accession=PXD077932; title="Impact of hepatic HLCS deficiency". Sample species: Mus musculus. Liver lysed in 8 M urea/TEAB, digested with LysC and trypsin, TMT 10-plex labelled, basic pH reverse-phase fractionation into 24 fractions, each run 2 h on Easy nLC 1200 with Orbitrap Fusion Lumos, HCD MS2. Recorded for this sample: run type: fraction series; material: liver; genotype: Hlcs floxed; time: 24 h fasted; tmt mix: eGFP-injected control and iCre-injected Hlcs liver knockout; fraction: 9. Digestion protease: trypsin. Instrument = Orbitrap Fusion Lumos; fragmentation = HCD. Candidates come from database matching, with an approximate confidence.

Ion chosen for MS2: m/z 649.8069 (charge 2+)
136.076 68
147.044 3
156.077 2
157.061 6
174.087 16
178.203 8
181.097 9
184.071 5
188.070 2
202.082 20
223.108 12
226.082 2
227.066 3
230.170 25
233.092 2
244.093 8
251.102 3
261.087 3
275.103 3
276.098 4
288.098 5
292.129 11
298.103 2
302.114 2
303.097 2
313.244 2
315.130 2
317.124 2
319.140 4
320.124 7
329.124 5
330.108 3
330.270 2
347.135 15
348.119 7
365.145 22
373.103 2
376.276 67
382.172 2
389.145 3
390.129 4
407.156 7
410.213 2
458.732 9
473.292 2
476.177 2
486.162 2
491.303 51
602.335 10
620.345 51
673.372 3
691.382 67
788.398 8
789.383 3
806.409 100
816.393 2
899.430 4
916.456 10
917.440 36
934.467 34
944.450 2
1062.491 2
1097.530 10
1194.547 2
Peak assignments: y5+ (806.409), immonium Y (136.076), y1+ (376.276), y4+ (691.382), y3+ (620.345), y2+ (491.303), y6-NH3+ (917.440), y6+ (934.467), intact tag (230.170), b3+ (365.145), b2+ (202.082), a2+ (174.087), b3-H2O+ (347.135), int. SY-CO (223.108), int. YQ (292.129), y3-H2O+ (602.335), y6-H2O+ (916.456), y7+ (1097.530), y6-H2O++ (458.732), int. QD (244.093), y5-H2O+ (788.398), int. YQD (407.156), b3-NH3+ (348.119), b2-H2O+ (184.071), y5-NH3+ (789.383), y4-H2O+ (673.372), int. SY (251.102), int. QDA (315.130), b4-NH3+ (476.177), y2-H2O+ (473.292), int. SY-H2O (233.092)
Call: NSYQDAEDK(tmt) (0.99)
Chemical formula: C51[13C]4H84N13[15N]O22; Mass error: +0.3 ppm; Bond coverage: 7 of 8; Source protein: Caldesmon 1 (Cald1, E9QA15); Taxon: Mus musculus; Residues whose order the peaks leave open: N1-S2